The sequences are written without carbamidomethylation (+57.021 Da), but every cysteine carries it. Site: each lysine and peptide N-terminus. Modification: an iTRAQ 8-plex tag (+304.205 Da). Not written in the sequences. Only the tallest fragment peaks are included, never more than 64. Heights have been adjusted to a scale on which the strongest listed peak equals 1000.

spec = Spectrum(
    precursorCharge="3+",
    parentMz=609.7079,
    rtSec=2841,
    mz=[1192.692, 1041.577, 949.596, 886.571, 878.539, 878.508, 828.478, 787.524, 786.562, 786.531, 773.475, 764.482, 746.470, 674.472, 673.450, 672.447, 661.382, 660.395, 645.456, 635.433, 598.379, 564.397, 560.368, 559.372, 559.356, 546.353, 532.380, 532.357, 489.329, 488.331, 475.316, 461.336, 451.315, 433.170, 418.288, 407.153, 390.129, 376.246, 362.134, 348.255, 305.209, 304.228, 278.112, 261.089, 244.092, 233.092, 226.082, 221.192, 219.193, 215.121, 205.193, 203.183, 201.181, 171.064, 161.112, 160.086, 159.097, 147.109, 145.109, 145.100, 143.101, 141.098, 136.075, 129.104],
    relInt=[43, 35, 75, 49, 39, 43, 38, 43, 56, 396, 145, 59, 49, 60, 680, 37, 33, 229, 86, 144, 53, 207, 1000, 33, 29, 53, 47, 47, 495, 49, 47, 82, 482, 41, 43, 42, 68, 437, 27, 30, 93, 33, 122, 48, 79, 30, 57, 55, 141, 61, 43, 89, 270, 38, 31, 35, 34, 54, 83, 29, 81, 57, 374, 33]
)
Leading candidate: LGANILLETFK
Probability: 90%
Lower-ranked matches: -
Mods: only the fixed ones; Formula: C71[13C]14H143N19[15N]2O22; Monoisotopic mass: 1826.1127 Da; Explained intensity: 16%; Cleavages seen: 8 of 10; Order taken from the database: L1-G2, E8-T9
Fragment assignments:
451.315 → y1
660.395 → b4
773.475 → b5
305.209 → cleaved tag
546.353 → b3
598.379 → y2
886.571 → b6
475.316 → b2
828.478 → y4

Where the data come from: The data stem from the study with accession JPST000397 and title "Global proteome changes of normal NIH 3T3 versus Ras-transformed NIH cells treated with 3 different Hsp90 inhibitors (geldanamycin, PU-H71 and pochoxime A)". The sample was taken from Mus musculus. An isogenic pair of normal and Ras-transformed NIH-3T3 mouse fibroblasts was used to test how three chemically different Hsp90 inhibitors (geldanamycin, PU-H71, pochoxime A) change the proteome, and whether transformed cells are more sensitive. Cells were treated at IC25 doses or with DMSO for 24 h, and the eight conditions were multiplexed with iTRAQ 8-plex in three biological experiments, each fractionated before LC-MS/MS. Cell pellets after 24 h inhibitor or DMSO treatment; tryptic digestion, iTRAQ 8-plex labelling, peptide fractionation, LC-MS/MS on TripleTOF 5600, quantification with ProteinPilot. Experimental condition: material: cultured fibroblast cells; time: 24 h treatment; medium: DMEM with 10% fetal bovine serum; mixed in run: normal NIH-3T3 and Ras-transformed NIH-3T3 cells treated with vehicle (DMSO), geldanamycin, PU-H71 or pochoxime A. Protein cleavage by trypsin. Source instrument: TripleTOF 5600.